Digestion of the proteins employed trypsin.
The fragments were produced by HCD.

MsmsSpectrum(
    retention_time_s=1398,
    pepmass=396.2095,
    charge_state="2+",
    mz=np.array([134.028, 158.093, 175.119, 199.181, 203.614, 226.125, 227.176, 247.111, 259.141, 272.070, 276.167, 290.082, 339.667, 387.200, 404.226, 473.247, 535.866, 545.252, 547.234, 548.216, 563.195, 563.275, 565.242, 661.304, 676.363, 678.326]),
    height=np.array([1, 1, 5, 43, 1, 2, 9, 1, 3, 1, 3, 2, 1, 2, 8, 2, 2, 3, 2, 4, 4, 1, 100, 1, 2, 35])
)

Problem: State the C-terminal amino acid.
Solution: Arginine [R].

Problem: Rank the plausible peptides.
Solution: {"LLC(cam)Q(deam)TR": 0.99}

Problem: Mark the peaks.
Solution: 565.242 y4+, 199.181 a2+, 678.326 y5+, 227.176 b2+, 175.119 y1+, 548.216 y4-NH3+, 276.167 y2+, 259.141 y2-NH3+, 547.234 y4-H2O+, 387.200 y3-H2O+, 290.082 int(C(cam)Q(deam)), 158.093 y1-NH3+, 339.667 y5++, 661.304 y5-NH3+

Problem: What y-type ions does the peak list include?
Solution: y1, y2, y4 and y5.

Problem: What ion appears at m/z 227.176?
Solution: m/z 227.176 is due to b2+, that is, the first 2 residues (LL), charge 1+.

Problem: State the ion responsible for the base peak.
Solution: What appears at m/z 565.242 is y4+, namely the last 4 residues (CQTR), charge 1+.